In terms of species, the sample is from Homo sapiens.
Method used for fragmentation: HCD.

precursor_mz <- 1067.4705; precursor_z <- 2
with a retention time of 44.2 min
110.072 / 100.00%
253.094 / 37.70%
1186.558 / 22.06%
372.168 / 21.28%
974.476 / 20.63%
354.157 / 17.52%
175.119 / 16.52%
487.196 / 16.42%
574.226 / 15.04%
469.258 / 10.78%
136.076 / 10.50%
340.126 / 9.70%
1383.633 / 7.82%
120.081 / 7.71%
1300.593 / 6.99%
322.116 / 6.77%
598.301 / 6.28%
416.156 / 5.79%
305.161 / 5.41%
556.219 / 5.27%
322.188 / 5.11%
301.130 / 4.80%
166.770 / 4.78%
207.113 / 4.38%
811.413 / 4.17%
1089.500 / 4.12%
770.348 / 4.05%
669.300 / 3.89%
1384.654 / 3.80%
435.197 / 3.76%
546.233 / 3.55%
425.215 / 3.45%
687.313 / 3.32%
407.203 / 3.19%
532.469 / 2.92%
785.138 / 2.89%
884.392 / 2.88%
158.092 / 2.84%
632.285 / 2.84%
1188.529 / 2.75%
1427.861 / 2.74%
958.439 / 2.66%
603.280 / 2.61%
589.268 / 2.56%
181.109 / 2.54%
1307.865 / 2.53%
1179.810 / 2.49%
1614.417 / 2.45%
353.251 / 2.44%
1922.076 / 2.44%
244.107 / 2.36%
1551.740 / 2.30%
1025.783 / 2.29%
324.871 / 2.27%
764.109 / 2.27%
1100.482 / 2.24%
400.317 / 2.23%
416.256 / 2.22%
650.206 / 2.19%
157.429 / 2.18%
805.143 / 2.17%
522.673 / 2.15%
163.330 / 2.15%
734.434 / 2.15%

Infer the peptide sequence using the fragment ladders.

For precursor m/z 1067.4705 and charge 2+: neutral mass 2132.926 Da.

y-ion ladder, read starting at the C-terminus, from H2O plus a proton (19.018):
y1 175.119: +156.101 = R
y2 322.188: +147.069 = F
y3 469.258: +147.070 = F
y4 598.301: +129.043 = E
y6 811.413: +213.112 = a gap that could be G + R, or N + V
y7 974.476: +163.063 = Y
y8 1089.500: +115.024 = D
y9 1186.558: +97.058 = P
y10 1300.593: +114.035 = N
Mass difference, last y ion to MH+: 833.34 = a gap, not read here

b-ion series, N-terminus onward, starting at 1.007 (a proton):
b? 372.168: +371.161 = a gap, not read here
b? 487.196: +115.028 = D
b? 574.226: +87.030 = S
b? 687.313: +113.087 = L/I

b 687.313 plus y 1300.593 differs from the neutral mass plus two protons by 147.03 = M(+15.99)

Partial sequence: [371.161]DSLM(+15.99)NPDY[213.112]EFFR. L = Leu or Ile.

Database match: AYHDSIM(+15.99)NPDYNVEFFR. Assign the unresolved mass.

The gap of 371.161 is AYH, calculated 371.159.
The gap of 213.112 is NV, calculated 213.111.
The whole peptide comes to 2132.926 Da, against 2132.926 measured.

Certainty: 0.99
Peak identities: 110.072 = Imm-H, 120.081 = Imm-F, 136.076 = Imm-Y, 158.092 = y1-NH3, 175.119 = y1, 207.113 = a2, 253.094 = internal-HD, 301.130 = internal-YH, 305.161 = y2-NH3, 322.116 = internal-HDS-H2O, 322.188 = y2, 340.126 = internal-HDS, 354.157 = b3-H2O, 372.168 = b3, 416.156 = internal-YHD, 469.258 = y3, 487.196 = b4, 546.233 = a5, 556.219 = b5-H2O, 574.226 = b5, 598.301 = y4, 669.300 = b6-H2O, 687.313 = b6, 770.348 = b7-CH4SO, 811.413 = y6, 884.392 = b8-CH4SO, 974.476 = y7, 1089.500 = y8, 1186.558 = y9, 1300.593 = y10, 1383.633 = y11-CH4SO